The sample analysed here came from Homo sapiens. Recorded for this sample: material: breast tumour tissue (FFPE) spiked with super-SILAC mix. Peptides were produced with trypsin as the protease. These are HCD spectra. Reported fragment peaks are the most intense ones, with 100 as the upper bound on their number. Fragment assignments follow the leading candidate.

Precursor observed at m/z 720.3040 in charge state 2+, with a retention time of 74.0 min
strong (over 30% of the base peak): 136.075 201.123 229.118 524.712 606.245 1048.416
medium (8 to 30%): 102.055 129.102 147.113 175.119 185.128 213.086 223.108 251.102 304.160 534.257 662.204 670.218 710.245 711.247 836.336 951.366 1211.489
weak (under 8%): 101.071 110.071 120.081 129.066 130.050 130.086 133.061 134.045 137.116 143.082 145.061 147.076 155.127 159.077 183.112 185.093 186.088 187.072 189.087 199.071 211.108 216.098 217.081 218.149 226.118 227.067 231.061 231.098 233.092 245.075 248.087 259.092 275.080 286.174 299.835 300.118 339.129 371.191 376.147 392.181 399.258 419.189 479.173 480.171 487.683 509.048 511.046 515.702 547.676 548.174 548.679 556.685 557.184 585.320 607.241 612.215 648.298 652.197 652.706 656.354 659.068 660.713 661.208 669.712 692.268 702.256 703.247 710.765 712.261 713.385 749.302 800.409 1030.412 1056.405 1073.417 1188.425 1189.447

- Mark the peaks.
  175.119: y1 | 304.160: y2 | 419.189: y3 | 749.302: y7 | 836.336: y8 | 951.366: y9 | 1048.416: y10 | 524.712: y10 2+ | 1211.489: y11 | 606.245: y11 2+ | 229.118: b2 | 392.181: b3 | 1030.412: y10-H2O | 515.702: y10-H2O 2+ | 211.108: b2-H2O | 102.055: a1 | 201.123: a2 | 145.061: int SG | 159.077: int SA | 185.093: int PD-CO | 187.072: int AD | 213.086: int PD | 216.098: int GSA | 217.081: int DE-CO | 227.067: int DE-H2O | 231.061: int DD | 245.075: int DE | 300.118: int PDS | 376.147: int YPD | 136.075: imm Y

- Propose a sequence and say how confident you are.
  EVYPDSGSADDER
Confidence: 0.99